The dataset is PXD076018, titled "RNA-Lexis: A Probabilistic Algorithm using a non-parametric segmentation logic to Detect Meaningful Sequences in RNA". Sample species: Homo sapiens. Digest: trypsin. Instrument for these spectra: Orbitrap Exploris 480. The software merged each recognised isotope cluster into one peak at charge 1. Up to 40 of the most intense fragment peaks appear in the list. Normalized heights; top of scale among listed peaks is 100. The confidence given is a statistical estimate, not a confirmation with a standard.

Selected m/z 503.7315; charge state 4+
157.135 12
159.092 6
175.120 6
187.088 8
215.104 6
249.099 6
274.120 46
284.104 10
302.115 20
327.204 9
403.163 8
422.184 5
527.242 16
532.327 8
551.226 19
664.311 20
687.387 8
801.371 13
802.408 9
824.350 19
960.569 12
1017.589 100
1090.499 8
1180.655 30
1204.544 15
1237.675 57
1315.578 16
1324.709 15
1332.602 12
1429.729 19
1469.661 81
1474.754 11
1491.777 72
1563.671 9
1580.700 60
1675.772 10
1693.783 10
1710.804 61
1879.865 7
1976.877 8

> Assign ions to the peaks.
159.092 imm(W), 175.120 y1, 274.120 a2, 284.104 b2-H2O, 302.115 b2, 422.184 y3, 551.226 y4, 664.311 y5, 801.371 y6, 1090.499 y9, 1204.544 y10, 1315.578 y11-NH3, 1332.602 y11, 1469.661 y12, 1580.700 y13-NH3, 1693.783 y14-NH3, 1710.804 y14, 1879.865 y15-NH3

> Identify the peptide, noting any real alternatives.
DWIQHQNTSTHIESC[Carbamidomethyl]R (prob. 0.99)

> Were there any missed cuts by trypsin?
There are none.

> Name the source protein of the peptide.
Zinc finger protein 638 (ZNF638, Q14966), residues 440 to 455.

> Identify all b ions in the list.
b2.